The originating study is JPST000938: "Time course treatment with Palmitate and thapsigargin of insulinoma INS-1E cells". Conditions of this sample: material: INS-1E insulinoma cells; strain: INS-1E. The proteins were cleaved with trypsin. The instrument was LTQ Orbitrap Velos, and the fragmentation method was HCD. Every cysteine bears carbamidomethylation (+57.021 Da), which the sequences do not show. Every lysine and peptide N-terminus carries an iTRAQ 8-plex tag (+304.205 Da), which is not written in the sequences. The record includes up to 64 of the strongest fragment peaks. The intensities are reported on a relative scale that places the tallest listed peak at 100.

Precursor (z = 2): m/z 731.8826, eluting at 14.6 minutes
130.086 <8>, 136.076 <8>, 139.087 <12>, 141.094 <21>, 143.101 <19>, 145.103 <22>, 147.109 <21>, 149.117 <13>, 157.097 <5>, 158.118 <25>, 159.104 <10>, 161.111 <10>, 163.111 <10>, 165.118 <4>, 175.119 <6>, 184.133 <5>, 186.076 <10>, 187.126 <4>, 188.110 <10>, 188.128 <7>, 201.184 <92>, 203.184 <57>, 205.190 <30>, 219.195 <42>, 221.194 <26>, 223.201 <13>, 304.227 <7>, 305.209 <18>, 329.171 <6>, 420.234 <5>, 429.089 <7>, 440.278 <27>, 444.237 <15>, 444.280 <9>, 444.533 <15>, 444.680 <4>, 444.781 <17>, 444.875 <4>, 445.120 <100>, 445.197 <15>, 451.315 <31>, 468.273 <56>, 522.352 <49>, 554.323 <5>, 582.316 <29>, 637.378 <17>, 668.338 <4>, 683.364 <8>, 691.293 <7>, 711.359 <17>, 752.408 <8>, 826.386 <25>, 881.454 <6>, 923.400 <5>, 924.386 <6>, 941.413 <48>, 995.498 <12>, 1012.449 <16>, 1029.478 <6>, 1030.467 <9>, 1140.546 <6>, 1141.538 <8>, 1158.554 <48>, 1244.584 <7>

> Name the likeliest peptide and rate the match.
* YNEDDAK: 99%

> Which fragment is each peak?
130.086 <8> unknown, 136.076 <8> imm. Y, 139.087 <12> unknown, 141.094 <21> unknown, 143.101 <19> unknown, 145.103 <22> unknown, 147.109 <21> unknown, 149.117 <13> unknown, 157.097 <5> unknown, 158.118 <25> unknown, 159.104 <10> unknown, 161.111 <10> unknown, 163.111 <10> unknown, 165.118 <4> unknown, 175.119 <6> unknown, 184.133 <5> unknown, 186.076 <10> unknown, 187.126 <4> unknown, 188.110 <10> unknown, 188.128 <7> unknown, 201.184 <92> unknown, 203.184 <57> unknown, 205.190 <30> unknown, 219.195 <42> unknown, 221.194 <26> unknown, 223.201 <13> unknown, 304.227 <7> unknown, 305.209 <18> intact tag, 329.171 <6> unknown, 420.234 <5> unknown, 429.089 <7> unknown, 440.278 <27> a1, 444.237 <15> unknown, 444.280 <9> unknown, 444.533 <15> unknown, 444.680 <4> unknown, 444.781 <17> unknown, 444.875 <4> unknown, 445.120 <100> unknown, 445.197 <15> unknown, 451.315 <31> y1, 468.273 <56> b1, 522.352 <49> y2, 554.323 <5> a2, 582.316 <29> b2, 637.378 <17> y3, 668.338 <4> unknown, 683.364 <8> a3, 691.293 <7> unknown, 711.359 <17> b3, 752.408 <8> y4, 826.386 <25> b4, 881.454 <6> y5, 923.400 <5> b5-18, 924.386 <6> b5-17, 941.413 <48> b5, 995.498 <12> y6, 1012.449 <16> b6, 1029.478 <6> unknown, 1030.467 <9> unknown, 1140.546 <6> unknown, 1141.538 <8> unknown, 1158.554 <48> unknown, 1244.584 <7> unknown